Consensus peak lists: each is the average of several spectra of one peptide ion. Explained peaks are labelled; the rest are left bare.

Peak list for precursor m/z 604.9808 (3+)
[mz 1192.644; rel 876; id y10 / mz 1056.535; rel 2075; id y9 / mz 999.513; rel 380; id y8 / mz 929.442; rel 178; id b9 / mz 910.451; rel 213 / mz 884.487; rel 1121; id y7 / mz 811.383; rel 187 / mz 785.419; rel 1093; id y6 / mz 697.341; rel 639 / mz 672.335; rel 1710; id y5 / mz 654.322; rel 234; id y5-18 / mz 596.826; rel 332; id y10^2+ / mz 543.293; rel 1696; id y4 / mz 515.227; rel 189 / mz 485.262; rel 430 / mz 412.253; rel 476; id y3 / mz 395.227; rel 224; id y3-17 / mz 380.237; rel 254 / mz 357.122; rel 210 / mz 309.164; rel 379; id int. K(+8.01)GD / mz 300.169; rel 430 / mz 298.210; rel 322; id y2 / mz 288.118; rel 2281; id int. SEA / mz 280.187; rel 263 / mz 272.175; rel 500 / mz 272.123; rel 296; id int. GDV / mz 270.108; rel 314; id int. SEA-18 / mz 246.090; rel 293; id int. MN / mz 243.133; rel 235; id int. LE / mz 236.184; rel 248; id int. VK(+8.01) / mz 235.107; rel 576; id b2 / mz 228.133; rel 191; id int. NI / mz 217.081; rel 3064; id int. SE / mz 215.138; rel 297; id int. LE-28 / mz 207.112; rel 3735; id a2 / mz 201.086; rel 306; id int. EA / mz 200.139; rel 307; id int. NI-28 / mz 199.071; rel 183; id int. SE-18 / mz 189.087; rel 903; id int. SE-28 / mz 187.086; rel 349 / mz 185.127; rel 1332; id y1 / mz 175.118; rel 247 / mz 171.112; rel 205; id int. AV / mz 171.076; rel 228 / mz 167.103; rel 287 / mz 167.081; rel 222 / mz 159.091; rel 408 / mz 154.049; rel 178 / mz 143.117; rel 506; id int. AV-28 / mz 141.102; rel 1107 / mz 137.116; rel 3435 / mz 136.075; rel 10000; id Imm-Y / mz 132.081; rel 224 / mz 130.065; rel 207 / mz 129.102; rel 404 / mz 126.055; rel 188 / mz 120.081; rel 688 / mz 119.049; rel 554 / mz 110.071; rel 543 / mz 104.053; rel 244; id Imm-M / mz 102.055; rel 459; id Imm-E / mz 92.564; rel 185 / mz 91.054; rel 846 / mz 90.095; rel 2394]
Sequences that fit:
- AYSEAVK(+8.01)GDVLEMNIR(+10.01), 99%
Explained intensity: 70%
Cleavages seen: 11 of 15
Protein: Probable quinol monooxygenase YgiN (ygiN, P0ADU2)
Position in protein: 83-98

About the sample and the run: This one is from Escherichia coli. MS2 fragmentation method: HCD.